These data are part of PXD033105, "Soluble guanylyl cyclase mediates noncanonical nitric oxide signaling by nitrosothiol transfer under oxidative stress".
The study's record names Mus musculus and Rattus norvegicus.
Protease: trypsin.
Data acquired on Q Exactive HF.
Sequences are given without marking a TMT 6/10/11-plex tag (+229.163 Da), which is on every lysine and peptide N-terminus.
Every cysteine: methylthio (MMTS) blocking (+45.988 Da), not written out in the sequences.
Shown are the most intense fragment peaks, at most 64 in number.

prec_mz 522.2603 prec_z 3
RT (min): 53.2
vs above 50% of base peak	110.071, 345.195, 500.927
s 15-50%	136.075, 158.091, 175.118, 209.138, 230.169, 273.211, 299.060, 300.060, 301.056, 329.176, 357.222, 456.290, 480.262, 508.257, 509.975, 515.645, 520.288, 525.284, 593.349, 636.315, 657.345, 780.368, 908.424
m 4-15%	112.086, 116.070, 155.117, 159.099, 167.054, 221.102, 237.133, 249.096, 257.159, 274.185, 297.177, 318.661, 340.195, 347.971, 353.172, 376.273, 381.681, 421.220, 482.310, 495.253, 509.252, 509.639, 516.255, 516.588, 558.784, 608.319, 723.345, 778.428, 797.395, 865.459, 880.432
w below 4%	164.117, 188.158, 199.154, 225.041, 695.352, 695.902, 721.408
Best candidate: DYQSGQHVM[+15.9949]VR 99%
Mods: oxidation on M9
Calculated monoisotopic mass: 1563.7667 Da
Precursor error: -4.8 ppm
Share of listed intensity explained: 71%
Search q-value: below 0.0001
From protein: Vesicle-fusing ATPase (Nsf, Q9QUL6)
Measured neutral mass: 1563.759 Da
Fragment matches:
- Imm-H, 110.071
- Imm-R-NH3, 112.086
- Imm-Y, 136.075
- y1-NH3, 158.091
- y1, 175.118
- HV-CO internal, 209.138
- whole tag, 230.169
- HV internal, 237.133
- y2-NH3, 257.159
- y2, 274.185
- y5-CH4SO++, 297.177
- y5++, 329.176
- b1, 345.195
- y3-CH4SO, 357.222
- y3, 421.220
- y4-CH4SO, 456.290
- a2, 480.262
- prec-CH4SO+++, 500.927
- b2, 508.257
- prec-H2O+++, 516.255
- prec-NH3+++, 516.588
- y4, 520.288
- y5-CH4SO, 593.349
- a3, 608.319
- b3, 636.315
- y5, 657.345
- a4, 695.352
- y6-CH4SO, 721.408
- b4, 723.345
- y7-CH4SO, 778.428
- b5, 780.368
- y8-CH4SO, 865.459
- a6, 880.432
- b6, 908.424